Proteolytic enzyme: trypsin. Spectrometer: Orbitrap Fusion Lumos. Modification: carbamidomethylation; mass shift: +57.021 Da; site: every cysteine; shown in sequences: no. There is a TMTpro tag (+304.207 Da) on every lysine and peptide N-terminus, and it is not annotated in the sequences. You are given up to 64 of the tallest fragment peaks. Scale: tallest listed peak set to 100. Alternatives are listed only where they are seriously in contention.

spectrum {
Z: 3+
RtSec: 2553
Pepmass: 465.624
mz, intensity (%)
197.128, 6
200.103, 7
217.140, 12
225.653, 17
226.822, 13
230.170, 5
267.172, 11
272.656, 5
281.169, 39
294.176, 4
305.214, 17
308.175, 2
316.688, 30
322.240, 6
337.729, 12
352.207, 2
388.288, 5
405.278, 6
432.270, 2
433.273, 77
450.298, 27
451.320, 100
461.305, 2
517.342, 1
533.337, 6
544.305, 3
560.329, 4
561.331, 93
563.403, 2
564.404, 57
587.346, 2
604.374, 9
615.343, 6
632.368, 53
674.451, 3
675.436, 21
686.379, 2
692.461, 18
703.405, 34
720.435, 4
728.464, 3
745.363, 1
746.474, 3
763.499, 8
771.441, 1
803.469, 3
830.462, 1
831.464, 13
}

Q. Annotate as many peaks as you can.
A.
451.320,y1
561.331,b2
433.273,b1
564.404,y2
632.368,b3
703.405,b4
675.436,y3-NH3
692.461,y3
305.214,tag ion
831.464,b5
604.374,a3
763.499,y4
200.103,internal-QA
533.337,a2
405.278,a1
615.343,b3-NH3
746.474,y4-NH3
544.305,b2-NH3
674.451,y3-H2O
803.469,a5
686.379,b4-NH3

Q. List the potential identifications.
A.
1) QQAAQLK	firm, 99%

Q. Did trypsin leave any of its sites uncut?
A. None were missed.

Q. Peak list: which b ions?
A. b1, b2, b3, b4 and b5.

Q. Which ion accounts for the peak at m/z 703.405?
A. m/z 703.405, ion b4, the first 4 residues (QQAA), charge 1+.

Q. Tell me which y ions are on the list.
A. y1, y2, y3 and y4.